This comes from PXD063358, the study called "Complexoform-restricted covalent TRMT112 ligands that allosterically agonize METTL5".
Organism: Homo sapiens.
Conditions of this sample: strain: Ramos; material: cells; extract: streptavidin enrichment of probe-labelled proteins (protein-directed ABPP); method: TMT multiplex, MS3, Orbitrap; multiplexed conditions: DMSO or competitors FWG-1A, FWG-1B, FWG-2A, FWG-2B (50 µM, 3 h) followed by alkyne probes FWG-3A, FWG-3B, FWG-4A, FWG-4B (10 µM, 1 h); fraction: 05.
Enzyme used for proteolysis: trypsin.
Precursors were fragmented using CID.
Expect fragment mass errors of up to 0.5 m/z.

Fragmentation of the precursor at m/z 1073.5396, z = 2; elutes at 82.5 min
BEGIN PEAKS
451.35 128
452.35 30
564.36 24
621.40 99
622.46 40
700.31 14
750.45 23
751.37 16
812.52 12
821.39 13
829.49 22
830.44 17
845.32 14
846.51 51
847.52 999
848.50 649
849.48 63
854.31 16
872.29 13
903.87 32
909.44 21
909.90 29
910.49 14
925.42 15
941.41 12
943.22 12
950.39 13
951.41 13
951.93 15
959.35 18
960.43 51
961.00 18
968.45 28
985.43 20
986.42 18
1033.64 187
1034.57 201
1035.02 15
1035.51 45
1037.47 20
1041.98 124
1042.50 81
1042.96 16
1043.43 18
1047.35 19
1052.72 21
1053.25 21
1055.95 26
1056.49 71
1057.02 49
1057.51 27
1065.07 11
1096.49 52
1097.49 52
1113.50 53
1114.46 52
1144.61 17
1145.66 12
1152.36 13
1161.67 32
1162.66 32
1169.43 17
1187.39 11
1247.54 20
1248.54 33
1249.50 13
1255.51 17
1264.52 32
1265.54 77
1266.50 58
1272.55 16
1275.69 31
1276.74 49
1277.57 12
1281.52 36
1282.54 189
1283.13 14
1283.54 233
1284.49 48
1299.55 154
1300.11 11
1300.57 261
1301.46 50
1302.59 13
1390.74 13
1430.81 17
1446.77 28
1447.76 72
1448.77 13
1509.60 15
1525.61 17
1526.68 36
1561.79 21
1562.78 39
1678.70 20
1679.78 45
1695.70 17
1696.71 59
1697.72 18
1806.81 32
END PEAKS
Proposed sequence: NLIDEDGNNQWPEGLK(+304.21), 99%
Molecular formula: C87[13C]7H145N23[15N]2O32 | Calculated monoisotopic mass: 2145.0663 Da | Intensity explained: 50% | Bond coverage: 10 of 15 | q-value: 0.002 | Protein: Importin-5 (IPO5, O00410) | Residues: 119-134 | Taxon: Homo sapiens | Measured neutral mass: 2145.065 Da | Residues the ladder does not order: N1-E5, G7-N8
Annotated peaks:
y5+	847.52
y5+ isotope	848.50
b11-NH3+	1282.54
y6+	1033.64
b11+	1299.55
y1+	451.35
y3+	621.40
b10+	1113.50
b10-NH3+	1096.49
y3+ isotope	622.46
b11-H2O+	1281.52
y7+	1161.67
y8+	1275.69
y1+ isotope	452.35
y10+	1446.77
b9-NH3+	968.45
y2+	564.36
y4+	750.45
y5-H2O+	829.49
y11+	1561.79
b15-NH3+	1678.70